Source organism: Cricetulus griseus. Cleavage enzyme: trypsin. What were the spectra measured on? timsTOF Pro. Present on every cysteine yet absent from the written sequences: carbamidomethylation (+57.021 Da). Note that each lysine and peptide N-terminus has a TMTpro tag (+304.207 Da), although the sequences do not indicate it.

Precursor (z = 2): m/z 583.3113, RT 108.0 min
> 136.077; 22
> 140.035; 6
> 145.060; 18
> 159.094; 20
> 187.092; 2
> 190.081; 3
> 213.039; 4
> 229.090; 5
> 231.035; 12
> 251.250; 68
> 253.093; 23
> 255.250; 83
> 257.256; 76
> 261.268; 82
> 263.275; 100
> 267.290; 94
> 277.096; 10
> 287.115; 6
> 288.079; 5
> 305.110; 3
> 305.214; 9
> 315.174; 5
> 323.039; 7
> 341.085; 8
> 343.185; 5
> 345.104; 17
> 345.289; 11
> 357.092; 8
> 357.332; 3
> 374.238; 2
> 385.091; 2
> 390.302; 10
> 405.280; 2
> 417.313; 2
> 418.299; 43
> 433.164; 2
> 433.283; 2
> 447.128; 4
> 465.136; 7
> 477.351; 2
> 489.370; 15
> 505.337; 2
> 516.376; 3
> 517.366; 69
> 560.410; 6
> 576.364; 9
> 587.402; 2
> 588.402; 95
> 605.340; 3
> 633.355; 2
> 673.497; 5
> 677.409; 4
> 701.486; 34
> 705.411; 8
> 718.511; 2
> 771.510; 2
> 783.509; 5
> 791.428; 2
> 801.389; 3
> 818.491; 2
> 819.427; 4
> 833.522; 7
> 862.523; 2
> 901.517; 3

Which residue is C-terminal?
N, that is, asparagine.

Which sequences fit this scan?
LVALCDGN
Reliability: very strong
Next best: -

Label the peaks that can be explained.
y(2) 190.08, y(3)-NH3 288.08, y(3) 305.11, whole tag 305.21, a(1) 390.30, b(1) 418.30, y(4)-H2O 447.13, y(4) 465.14, a(2) 489.37, b(2) 517.37, a(3) 560.41, b(3) 588.40, b(4) 701.49

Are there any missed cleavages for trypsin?
Count: 0.

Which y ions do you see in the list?
y2, y3 and y4.

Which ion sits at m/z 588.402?
m/z 588.402 is due to b(3), that is, the first 3 residues (LVA), charge 1+.